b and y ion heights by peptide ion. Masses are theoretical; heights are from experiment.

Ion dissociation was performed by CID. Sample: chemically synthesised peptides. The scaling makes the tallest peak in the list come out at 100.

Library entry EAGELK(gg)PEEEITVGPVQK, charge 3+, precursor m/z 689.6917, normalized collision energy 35
258.108(3) (b3)|275.171(2) (y2)|314.195(2) (y6(2+))|364.719(3) (y7(2+))|
371.690(1) (b6(2+))|387.151(2) (b4)|421.261(2) (y8(2+))|471.293(66) (y4)|
484.738(13) (b8(2+))|485.782(2) (y9(2+))|500.235(8) (b5)|528.314(100) (y5)|
613.780(13) (b10(2+))|614.825(5) (y11(2+))|627.382(34) (y6)|663.351(25) (y12(2+))|
670.322(19) (b11(2+))|720.846(12) (b12(2+))|728.430(53) (y7)|742.373(29) (b6)|
770.380(20) (b13(2+))|784.420(13) (y13(2+))|798.891(33) (b14(2+))|840.962(10) (y14(2+))|
841.514(19) (y8)|905.483(1) (y15(2+))|933.994(8) (y16(2+))|960.981(7) (b17(2+))|
968.468(1) (b8)|969.513(1) (y17(2+))|970.557(2) (y9)|1097.511(4) (b9)|
1226.554(2) (b10)|1339.638(1) (b11)

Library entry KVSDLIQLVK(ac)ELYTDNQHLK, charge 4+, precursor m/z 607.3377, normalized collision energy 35
260.197(3) (y2)|315.203(3) (b3)|328.703(12) (b6(2+))|377.696(1) (y6(2+))|
392.732(11) (b7(2+))|397.256(1) (y3)|428.220(4) (y7(2+))|430.230(2) (b4)|
449.274(14) (b8(2+))|470.285(2) (b12(3+))|477.581(14) (y11(3+))|498.808(14) (b9(2+))|
509.751(23) (y8(2+))|510.603(15) (y12(3+))|524.640(1) (b13(3+))|525.314(3) (y4)|
543.314(45) (b5)|548.298(21) (y13(3+))|558.322(6) (b14(3+))|566.293(9) (y9(2+))|
583.861(11) (b10(2+))|590.984(46) (y14(3+))|596.664(1) (b15(3+))|628.679(5) (y15(3+))|
630.815(19) (y10(2+))|639.357(3) (y5)|648.382(3) (b11(2+))|656.398(34) (b6)|
666.374(1) (y16(3+))|704.924(3) (b12(2+))|715.867(87) (y11(2+))|723.051(2) (b18(3+))|
733.727(1) (y18(3+))|754.384(2) (y6)|760.746(2) (b19(3+))|765.402(79) (y12(2+))|
766.750(12) (y19(3+))|784.456(19) (b7)|786.456(2) (b13(2+))|821.944(100) (y13(2+))|
836.980(3) (b14(2+))|855.432(11) (y7)|885.973(87) (y14(2+))|897.540(10) (b8)|
942.515(1) (y15(2+))|996.609(2) (b9)|1018.495(5) (y8)

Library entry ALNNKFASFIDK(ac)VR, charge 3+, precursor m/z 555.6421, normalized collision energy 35
175.119(15) (y1)|185.128(6) (b2)|274.187(26) (y2)|280.164(7) (y4(2+))|
299.171(2) (b3)|336.706(45) (y5(2+))|380.211(6) (b7(2+))|410.240(25) (y6(2+))|
413.214(3) (b4)|423.727(7) (b8(2+))|444.293(64) (y3)|453.756(21) (y7(2+))|
489.274(8) (y8(2+))|497.261(78) (b9(2+))|541.309(12) (b5)|559.320(10) (y4)|
611.317(25) (b11(2+))|626.856(3) (y10(2+))|672.404(93) (y5)|683.878(6) (y11(2+))|
688.378(9) (b6)|696.370(35) (b12(2+))|740.899(100) (y12(2+))|745.904(50) (b13(2+))|
759.415(27) (b7)|819.472(11) (y6)|846.447(24) (b8)|906.504(7) (y7)|
977.541(1) (y8)|993.515(57) (b9)|1106.599(3) (b10)

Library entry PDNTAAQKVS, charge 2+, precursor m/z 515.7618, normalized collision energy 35
205.118(7) (y2)|213.087(9) (b2)|266.658(2) (y5(2+))|327.130(9) (b3)|
333.213(14) (y3)|352.701(3) (y7(2+))|409.722(19) (y8(2+))|413.706(10) (b8(2+))|
428.178(19) (b4)|461.272(12) (y4)|463.241(100) (b9(2+))|467.235(12) (y9(2+))|
499.215(26) (b5)|532.309(19) (y5)|570.252(7) (b6)|603.346(22) (y6)|
698.310(17) (b7)|704.394(7) (y7)|818.437(21) (y8)|826.405(33) (b8)|
925.474(2) (b9)|933.464(5) (y9)

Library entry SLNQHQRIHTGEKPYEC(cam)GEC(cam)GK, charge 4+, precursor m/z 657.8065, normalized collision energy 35
201.123(5) (b2)|204.134(2) (y2)|315.166(2) (b3)|355.633(4) (y6(2+))|
364.165(19) (y3)|372.200(1) (b9(3+))|409.843(1) (y10(3+))|424.890(5) (b11(3+))|
432.725(17) (b7(2+))|443.225(7) (b4)|452.857(1) (y11(3+))|471.864(3) (y12(3+))|
489.267(11) (b8(2+))|493.208(49) (y4)|505.547(3) (y13(3+))|510.603(4) (b13(3+))|
542.953(13) (b14(3+))|550.229(77) (y5)|551.233(20) (y14(3+))|557.797(34) (b9(2+))|
580.284(23) (b5)|588.927(7) (y15(3+))|597.308(27) (b15(3+))|608.321(100) (b10(2+))|
614.260(12) (y10(2+))|636.831(51) (b11(2+))|640.322(88) (b16(3+))|640.961(60) (y16(3+))|
678.782(6) (y11(2+))|683.647(64) (y17(3+))|693.666(15) (b17(3+))|701.353(18) (b12(2+))|
707.292(19) (y12(2+))|708.342(13) (b6)|710.260(33) (y6)|712.673(15) (b18(3+))|
729.334(84) (y18(3+))|755.687(42) (b19(3+))|757.816(60) (y13(2+))|765.400(43) (b13(2+))|
772.020(41) (y19(3+))|809.031(8) (b20(3+))|810.034(90) (y20(3+))|813.927(5) (b14(2+))|
826.346(34) (y14(2+))|828.038(15) (b21(3+))|839.302(23) (y7)|847.729(11) (y21(3+))|
864.443(11) (b7)|882.888(8) (y15(2+))|895.458(3) (b15(2+))|959.980(6) (b16(2+))|
960.938(6) (y16(2+))|977.528(11) (b8)|1002.366(8) (y8)|1024.968(2) (y17(2+))|
1039.995(2) (b17(2+))|1068.506(2) (b18(2+))|1093.497(5) (y18(2+))|1099.418(26) (y9)|
1114.586(2) (b9)|1133.027(4) (b19(2+))|1227.513(1) (y10)

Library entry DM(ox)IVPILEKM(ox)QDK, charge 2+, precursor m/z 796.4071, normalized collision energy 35
263.070(13) (b2)|376.154(25) (b3)|475.222(12) (b4)|528.294(1) (b9(2+))|
537.234(3) (y4)|559.300(13) (y9(2+))|601.812(1) (b10(2+))|608.834(8) (y10(2+))|
665.329(11) (y5)|685.359(2) (b6)|723.354(2) (b12(2+))|738.894(14) (y12(2+))|
907.455(8) (y7)|927.486(3) (b8)|1020.539(2) (y8)|1055.581(1) (b9)|
1117.592(100) (y9)|1216.661(7) (y10)|1329.745(2) (y11)|1330.675(2) (b11)|
1445.701(2) (b12)

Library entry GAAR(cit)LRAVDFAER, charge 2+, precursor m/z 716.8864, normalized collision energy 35
482.254(1) (y8(2+))|522.267(100) (y4)|538.796(3) (y9(2+))|626.373(2) (b6)|
637.294(4) (y5)|652.857(2) (y11(2+))|697.410(3) (b7)|736.362(2) (y6)|
796.479(2) (b8)|807.400(6) (y7)|911.506(80) (b9)|963.501(2) (y8)|
1058.574(2) (b10)|1129.611(2) (b11)|1258.654(10) (b12)

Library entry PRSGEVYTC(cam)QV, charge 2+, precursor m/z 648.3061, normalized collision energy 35
246.145(10) (y2)|254.161(8) (b2)|341.193(2) (b3)|395.198(2) (b7(2+))|
398.215(5) (b4)|406.175(25) (y3)|445.722(9) (b8(2+))|507.223(31) (y4)|
525.737(57) (b9(2+))|527.257(32) (b5)|589.767(100) (b10(2+))|599.780(18) (y10(2+))|
626.326(97) (b6)|670.286(19) (y5)|769.355(7) (y6)|789.389(90) (b7)|
890.437(36) (b8)|898.398(2) (y7)|955.419(1) (y8)|1042.451(11) (y9)|
1050.467(27) (b9)|1178.526(4) (b10)|1198.552(1) (y10)

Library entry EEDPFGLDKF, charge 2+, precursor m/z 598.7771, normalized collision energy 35
259.092(5) (b2)|294.181(18) (y2)|374.119(3) (b3)|409.208(100) (y3)|
412.221(30) (y7(2+))|469.735(26) (y8(2+))|471.172(5) (b4)|516.238(34) (b9(2+))|
522.292(16) (y4)|534.256(4) (y9(2+))|579.314(60) (y5)|618.241(3) (b5)|
675.262(3) (b6)|726.382(5) (y6)|788.346(21) (b7)|823.435(30) (y7)|
903.373(11) (b8)|938.462(24) (y8)|1031.468(11) (b9)

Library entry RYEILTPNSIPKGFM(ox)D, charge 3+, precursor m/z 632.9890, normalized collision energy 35
281.080(3) (y2)|355.663(11) (y6(2+))|388.719(3) (b6(2+))|412.205(4) (y7(2+))|
428.149(4) (y3)|449.214(1) (b3)|485.170(5) (y4)|494.267(2) (b8(2+))|
512.742(2) (y9(2+))|537.783(11) (b9(2+))|561.268(77) (y10(2+))|562.298(27) (b4)|
594.325(27) (b10(2+))|611.792(14) (y11(2+))|613.265(10) (y5)|642.851(1) (b11(2+))|
668.334(2) (y12(2+))|675.382(12) (b5)|706.898(3) (b12(2+))|710.318(100) (y6)|
724.876(1) (y13(2+))|735.409(7) (b13(2+))|776.430(55) (b6)|789.398(1) (y14(2+))|
808.943(6) (b14(2+))|823.402(4) (y7)|873.483(4) (b7)|882.461(28) (b15(2+))|
910.434(3) (y8)|987.526(2) (b8)|1024.477(2) (y9)|1074.558(4) (b9)|
1121.530(2) (y10)|1187.642(3) (b10)

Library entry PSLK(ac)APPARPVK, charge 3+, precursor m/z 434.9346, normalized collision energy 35
147.113(6) (y1)|185.092(10) (b2)|234.644(7) (b4(2+))|246.181(2) (y2)|
270.163(6) (b5(2+))|298.176(3) (b3)|318.689(6) (b6(2+))|334.216(4) (y6(2+))|
343.234(3) (y3)|367.216(3) (b7(2+))|382.742(90) (y7(2+))|402.734(4) (b8(2+))|
418.261(30) (y8(2+))|468.282(27) (b4)|480.785(11) (b9(2+))|499.335(4) (y4)|
503.314(41) (y9(2+))|529.311(14) (b10(2+))|539.319(74) (b5)|559.856(83) (y10(2+))|
570.372(11) (y5)|578.846(58) (b11(2+))|603.372(100) (y11(2+))|636.372(6) (b6)|
667.425(55) (y6)|764.478(31) (y7)|835.515(8) (y8)

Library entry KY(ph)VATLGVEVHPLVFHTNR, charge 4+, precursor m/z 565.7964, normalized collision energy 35
175.119(2) (y1)|236.104(1) (b3(2+))|264.138(6) (y4(2+))|289.162(2) (y2)|
322.146(2) (b5(2+))|328.519(1) (y8(3+))|337.672(2) (y5(2+))|372.132(2) (b2)|
374.205(10) (y9(3+))|378.688(3) (b6(2+))|387.206(3) (y6(2+))|390.210(14) (y3)|
407.199(19) (b7(2+))|426.548(3) (b11(3+))|443.748(3) (y7(2+))|450.242(9) (y11(3+))|
456.733(12) (b8(2+))|458.899(2) (b12(3+))|471.200(31) (b3)|483.265(33) (y12(3+))|
492.275(58) (y8(2+))|496.593(8) (b13(3+))|502.272(56) (y13(3+))|521.254(11) (b9(2+))|
527.268(13) (y4)|529.616(5) (b14(3+))|539.967(23) (y14(3+))|542.237(14) (b4)|
560.804(1) (y9(2+))|570.789(2) (b10(2+))|610.338(19) (y10(2+))|624.325(8) (b16(3+))|
630.351(3) (y17(3+))|639.318(18) (b11(2+))|643.285(31) (b5)|658.008(6) (b17(3+))|
674.337(47) (y5)|687.844(3) (b12(2+))|711.361(2) (y18(3+))|724.394(33) (y12(2+))|
744.387(17) (b13(2+))|752.905(100) (y13(2+))|756.369(17) (b6)|773.405(3) (y6)|
793.921(19) (b14(2+))|809.447(14) (y14(2+))|813.391(39) (b7)|859.970(5) (y15(2+))|
867.455(17) (b15(2+))|886.489(6) (y7)|895.489(3) (y16(2+))|912.459(8) (b8)|
945.023(2) (y17(2+))|983.542(21) (y8)|1041.502(11) (b9)|1043.530(1) (b18(2+))|
1120.601(1) (y9)|1140.570(4) (b10)

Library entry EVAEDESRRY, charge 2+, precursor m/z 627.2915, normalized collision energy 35
338.182(6) (y2)|355.683(65) (y5(2+))|413.196(29) (y6(2+))|477.717(6) (y7(2+))|
513.236(16) (y8(2+))|536.755(100) (b9(2+))|544.225(6) (b5)|562.770(58) (y9(2+))|
581.315(16) (y4)|710.358(19) (y5)|916.401(6) (b8)